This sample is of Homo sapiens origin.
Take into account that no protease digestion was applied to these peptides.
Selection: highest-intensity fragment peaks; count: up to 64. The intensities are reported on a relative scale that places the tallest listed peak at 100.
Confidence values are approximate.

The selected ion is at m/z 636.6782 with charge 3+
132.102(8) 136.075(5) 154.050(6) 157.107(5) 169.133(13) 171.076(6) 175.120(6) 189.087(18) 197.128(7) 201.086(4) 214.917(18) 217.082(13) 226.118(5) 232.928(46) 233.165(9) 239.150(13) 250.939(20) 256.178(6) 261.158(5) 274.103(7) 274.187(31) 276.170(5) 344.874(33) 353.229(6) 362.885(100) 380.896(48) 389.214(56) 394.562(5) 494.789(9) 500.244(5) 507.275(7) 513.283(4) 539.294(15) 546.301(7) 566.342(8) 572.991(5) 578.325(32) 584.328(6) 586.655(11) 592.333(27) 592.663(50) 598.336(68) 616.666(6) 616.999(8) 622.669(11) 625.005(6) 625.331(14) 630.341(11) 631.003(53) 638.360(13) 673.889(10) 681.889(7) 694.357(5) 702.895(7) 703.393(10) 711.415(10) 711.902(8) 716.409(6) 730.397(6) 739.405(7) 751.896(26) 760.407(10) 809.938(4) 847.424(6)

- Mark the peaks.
  y3 (389.214); prec-NH3+++ (631.003); b13-NH3++ (751.896); b5 (539.294); a2 (169.133); b6 (638.360); b13++ (760.407); b12++ isotope (703.393); b9++ (494.789); b2 (197.128); b12++ (702.895); b3 (353.229); imm(Y) (136.075); b14++ (809.938)

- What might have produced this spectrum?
  PVRGEVPPRYPRDVRD, probability 99%

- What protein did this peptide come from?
  Hemopexin (HPX, P02790), residues 211 to 226.

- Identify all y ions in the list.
  y3.

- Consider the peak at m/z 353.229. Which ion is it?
  The peak at m/z 353.229 is the ion b3, which here means the first 3 residues (PVR), charge 1+.

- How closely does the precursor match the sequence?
  Expected m/z 636.6781; deviation +0.1 ppm.